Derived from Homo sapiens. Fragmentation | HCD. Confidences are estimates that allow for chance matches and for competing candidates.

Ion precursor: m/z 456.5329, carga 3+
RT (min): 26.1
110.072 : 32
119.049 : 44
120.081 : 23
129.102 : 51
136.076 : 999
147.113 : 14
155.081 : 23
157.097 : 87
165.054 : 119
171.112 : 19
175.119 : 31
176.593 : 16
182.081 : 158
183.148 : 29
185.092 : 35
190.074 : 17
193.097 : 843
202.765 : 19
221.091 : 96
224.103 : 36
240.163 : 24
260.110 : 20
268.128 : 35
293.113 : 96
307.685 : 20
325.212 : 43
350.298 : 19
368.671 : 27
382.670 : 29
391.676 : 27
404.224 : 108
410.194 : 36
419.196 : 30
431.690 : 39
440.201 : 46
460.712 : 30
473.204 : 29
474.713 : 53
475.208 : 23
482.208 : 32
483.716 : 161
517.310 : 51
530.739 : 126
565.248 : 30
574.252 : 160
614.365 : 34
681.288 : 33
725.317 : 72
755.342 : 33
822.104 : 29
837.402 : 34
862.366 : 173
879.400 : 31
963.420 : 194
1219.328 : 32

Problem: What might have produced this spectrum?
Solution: GYSPTHREEEY
Certainty: high

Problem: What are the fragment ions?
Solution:
110.072	H immonium
136.076	Y immonium
157.097	SP-CO internal
182.081	y(1)
185.092	SP internal
193.097	a(2)
221.091	b(2)
293.113	y(2)-H2O
391.676	b(7)-NH3++
431.690	y(6)++
473.204	y(7)-H2O++
482.208	y(7)++
530.739	y(8)++
565.248	y(9)-H2O++
574.252	y(9)++
725.317	y(5)
862.366	y(6)
963.420	y(7)

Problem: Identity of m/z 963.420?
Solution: The annotation at m/z 963.420 is y(7), which stands for the last 7 residues (THREEEY), charge 1+.

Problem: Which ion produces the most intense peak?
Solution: m/z 136.076 is Y immonium: the immonium ion of tyrosine.

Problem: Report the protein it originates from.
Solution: Filaggrin (FLG, P20930), residues 163 to 173.

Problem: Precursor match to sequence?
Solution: Theoretical m/z 456.5336; mass error -1.5 ppm.